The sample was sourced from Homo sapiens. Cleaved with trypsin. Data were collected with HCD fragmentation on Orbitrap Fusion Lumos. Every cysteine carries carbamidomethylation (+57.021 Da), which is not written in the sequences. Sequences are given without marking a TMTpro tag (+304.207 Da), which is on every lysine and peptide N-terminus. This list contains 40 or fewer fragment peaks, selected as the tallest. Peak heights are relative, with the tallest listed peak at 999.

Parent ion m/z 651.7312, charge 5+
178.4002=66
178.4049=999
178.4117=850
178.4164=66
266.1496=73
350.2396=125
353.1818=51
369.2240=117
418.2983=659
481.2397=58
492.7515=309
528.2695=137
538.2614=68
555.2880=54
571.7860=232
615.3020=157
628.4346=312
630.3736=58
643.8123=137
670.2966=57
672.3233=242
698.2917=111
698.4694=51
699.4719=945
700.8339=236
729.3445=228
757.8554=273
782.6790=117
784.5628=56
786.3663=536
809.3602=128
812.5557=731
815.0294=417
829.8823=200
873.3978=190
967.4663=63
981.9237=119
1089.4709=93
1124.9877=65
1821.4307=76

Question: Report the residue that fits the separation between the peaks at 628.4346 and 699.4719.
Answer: Measured gap 71.0373 versus residue mass 71.0371: a match to alanine (A).

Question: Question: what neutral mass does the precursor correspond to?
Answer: 3253.620 Da, which is the difference m/z − 1.00728 multiplied by 5.

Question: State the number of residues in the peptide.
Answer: Residues: 33.

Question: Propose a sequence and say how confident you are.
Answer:
  LPLALPPASQGCSSGGGGGGSSAGGSGNSRPPR (99%)

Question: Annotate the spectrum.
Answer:
y3 369.2240
y10^2 492.7515
y11^2 528.2695
y12^2 571.7860
y13^2 615.3020
y14^2 643.8123
y15^2 672.3233
y16^2 700.8339
y17^2 729.3445
y18^2 757.8554
y19^2 786.3663
y20^2 829.8823
y21^2 873.3978
y23^2 981.9237
y25^2 1089.4709
y26^2 1124.9877
y27^3 782.6790
y28^3 815.0294
b1 418.2983
b3 628.4346
b4 699.4719
b5 812.5557
y10-NH3 967.4663
a5 784.5628
int PPA 266.1496
int PPAS 353.1818
int PPASQ 481.2397
int PPASQG 538.2614

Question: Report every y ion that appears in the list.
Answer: y3, y10, y11, y12, y13, y14, y15, y16, y17, y18, y19, y20, y21, y23, y25, y26, y27 and y28.